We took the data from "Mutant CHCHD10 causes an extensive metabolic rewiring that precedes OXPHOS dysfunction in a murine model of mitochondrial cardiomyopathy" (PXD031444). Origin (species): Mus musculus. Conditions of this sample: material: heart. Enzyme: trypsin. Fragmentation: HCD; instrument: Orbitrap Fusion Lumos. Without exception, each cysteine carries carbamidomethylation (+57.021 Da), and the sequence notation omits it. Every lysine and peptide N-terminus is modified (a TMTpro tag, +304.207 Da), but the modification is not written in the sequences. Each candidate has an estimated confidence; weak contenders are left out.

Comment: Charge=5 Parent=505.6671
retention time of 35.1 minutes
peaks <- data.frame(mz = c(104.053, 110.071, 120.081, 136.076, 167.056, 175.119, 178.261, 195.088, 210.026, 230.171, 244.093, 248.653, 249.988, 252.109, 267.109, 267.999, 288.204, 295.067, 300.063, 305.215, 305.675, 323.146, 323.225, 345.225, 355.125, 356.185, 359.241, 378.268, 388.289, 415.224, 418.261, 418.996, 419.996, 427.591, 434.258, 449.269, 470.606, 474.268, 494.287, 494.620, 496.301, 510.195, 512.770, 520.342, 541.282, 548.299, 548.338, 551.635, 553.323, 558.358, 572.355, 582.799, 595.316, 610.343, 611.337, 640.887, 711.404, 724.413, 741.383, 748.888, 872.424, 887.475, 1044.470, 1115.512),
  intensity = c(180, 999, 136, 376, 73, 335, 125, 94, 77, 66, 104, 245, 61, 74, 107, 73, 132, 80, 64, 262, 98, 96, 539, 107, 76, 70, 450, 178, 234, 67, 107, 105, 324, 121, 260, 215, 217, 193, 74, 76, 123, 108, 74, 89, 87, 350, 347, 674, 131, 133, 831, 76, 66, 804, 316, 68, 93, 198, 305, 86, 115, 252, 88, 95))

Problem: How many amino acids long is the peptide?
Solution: A total of 18 residues.

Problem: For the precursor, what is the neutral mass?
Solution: Computed: 2523.299 Da. Method: (m/z − 1.00728) × 5.

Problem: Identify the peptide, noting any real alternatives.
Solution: SGVYKHEAGDMMGGHAIR
Estimated probability: 99%

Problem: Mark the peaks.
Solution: Imm-M at 104.053 | Imm-H at 110.071 | Imm-Y at 136.076 | y1 at 175.119 | GH internal at 195.088 | AGD internal at 244.093 | y4++ at 248.653 | GGH internal at 252.109 | HE internal at 267.109 | y2 at 288.204 | tag ion at 305.215 | y6++ at 305.675 | GGHA internal at 323.146 | y3 at 359.241 | b6+++ at 427.591 | b2 at 449.269 | b7+++ at 470.606 | b8+++ at 494.287 | b8+++ iso1 at 494.620 | y4 at 496.301 | a3 at 520.342 | b3 at 548.338 | b10+++ at 551.635 | y5 at 553.323 | b5++ at 572.355 | b11+++ at 595.316 | y6 at 610.343 | b6++ at 640.887 | b4 at 711.404 | y7 at 741.383 | y8 at 872.424 | y10 at 1044.470 | y11 at 1115.512

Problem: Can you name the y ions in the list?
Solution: y1, y2, y3, y4, y5, y6, y7, y8, y10 and y11.